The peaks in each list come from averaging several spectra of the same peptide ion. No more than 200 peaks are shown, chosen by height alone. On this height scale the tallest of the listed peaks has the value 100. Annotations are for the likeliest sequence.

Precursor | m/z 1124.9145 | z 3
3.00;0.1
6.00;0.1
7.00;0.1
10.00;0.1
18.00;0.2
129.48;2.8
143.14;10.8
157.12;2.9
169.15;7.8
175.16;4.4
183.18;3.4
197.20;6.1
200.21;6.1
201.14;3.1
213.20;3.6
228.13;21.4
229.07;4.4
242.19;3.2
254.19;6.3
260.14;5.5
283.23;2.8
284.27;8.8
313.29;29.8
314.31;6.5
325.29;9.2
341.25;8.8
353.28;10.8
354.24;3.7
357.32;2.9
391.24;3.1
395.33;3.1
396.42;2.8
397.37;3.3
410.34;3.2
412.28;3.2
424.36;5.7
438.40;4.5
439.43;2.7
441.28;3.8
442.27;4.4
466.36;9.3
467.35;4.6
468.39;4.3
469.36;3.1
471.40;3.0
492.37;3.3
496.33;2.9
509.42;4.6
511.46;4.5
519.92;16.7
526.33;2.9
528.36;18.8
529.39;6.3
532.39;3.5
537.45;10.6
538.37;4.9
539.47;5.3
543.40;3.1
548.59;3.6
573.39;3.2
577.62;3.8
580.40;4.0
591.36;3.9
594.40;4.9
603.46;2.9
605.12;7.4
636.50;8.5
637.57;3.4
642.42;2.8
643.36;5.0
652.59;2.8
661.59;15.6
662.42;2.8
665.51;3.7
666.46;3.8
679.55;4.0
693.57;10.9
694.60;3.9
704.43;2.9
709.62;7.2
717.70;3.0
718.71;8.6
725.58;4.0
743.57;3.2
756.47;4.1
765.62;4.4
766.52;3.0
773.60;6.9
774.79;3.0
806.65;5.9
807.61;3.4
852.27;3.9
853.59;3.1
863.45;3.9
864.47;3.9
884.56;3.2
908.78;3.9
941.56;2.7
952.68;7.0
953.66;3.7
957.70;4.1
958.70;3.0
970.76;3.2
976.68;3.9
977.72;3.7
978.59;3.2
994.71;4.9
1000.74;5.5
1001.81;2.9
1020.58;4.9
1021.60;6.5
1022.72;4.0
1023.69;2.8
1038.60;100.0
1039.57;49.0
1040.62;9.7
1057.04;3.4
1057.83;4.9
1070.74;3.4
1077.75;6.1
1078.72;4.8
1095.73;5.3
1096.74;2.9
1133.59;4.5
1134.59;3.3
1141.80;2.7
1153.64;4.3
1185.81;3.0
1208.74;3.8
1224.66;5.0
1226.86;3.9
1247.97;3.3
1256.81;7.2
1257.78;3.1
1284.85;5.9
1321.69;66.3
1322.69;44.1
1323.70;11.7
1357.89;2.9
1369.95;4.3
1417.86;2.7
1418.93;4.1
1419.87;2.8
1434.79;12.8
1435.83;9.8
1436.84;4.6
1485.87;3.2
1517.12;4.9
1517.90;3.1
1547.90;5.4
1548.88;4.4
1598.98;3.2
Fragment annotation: 175.16 y1, 441.28 y3, 528.36 y4, 643.36 y5, 756.47 y6, 884.56 y7, 941.56 y8, 1038.60 y9, 519.92 y9++, 1153.64 y10, 1224.66 y11, 1321.69 y12, 661.59 y12++, 1434.79 y13, 1547.90 y14, 228.13 b3, 341.25 b4, 438.40 b5, 537.45 b6, 594.40 b7, 693.57 b8, 806.65 b9, 976.68 b11, 718.71 b15++, 1021.60 y9-NH3, 143.14 a2, 200.21 a3, 313.29 a4, 529.39 y4 13C, 538.37 b6 13C, 694.60 b8 13C, 807.61 b9 13C, 1022.72 y9-NH3 13C, 1039.57 y9 13C, 1322.69 y12 13C
Call: LGGIPVGVIAVETQTMMQIIPADPGQLDSHER 0.99
Modified residues: none
Elemental formula: C146H242N40O47S2
Theoretical neutral mass: 3371.7217 Da
Cleavages seen: 22 of 31

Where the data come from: Biological source: Zea mays. The experiment used HCD for fragmentation. Low-resolution MS/MS; allow 0.5 m/z on fragment masses.